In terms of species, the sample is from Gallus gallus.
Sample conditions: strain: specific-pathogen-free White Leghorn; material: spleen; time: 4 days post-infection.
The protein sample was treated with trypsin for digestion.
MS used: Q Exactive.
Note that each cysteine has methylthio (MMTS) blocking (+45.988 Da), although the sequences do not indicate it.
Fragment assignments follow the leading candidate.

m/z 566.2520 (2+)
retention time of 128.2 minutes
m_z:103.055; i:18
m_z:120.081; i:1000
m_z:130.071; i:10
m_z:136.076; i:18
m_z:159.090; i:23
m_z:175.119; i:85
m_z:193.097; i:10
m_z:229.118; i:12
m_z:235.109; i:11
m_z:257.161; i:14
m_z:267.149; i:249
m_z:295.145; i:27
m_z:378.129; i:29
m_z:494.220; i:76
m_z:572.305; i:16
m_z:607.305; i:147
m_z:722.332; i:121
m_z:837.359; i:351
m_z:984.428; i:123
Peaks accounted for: 175.119 [y1]; 494.220 [y4]; 607.305 [y5]; 722.332 [y6]; 837.359 [y7]; 984.428 [y8]; 295.145 [b2]; 257.161 [y2-NH3]; 267.149 [a2]; 229.118 [DL internal]; 378.129 [FDD internal]; 120.081 [F immonium]
Top hit: FFDDLCAVR (prob. 99%)
Mods: only the fixed ones
Calculated mass: 1130.4889 Da
Mass error: +0.5 ppm
Share of listed intensity explained: 95%
Bonds covered: 6 of 8
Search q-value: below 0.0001
Residues the ladder does not order: C6-V8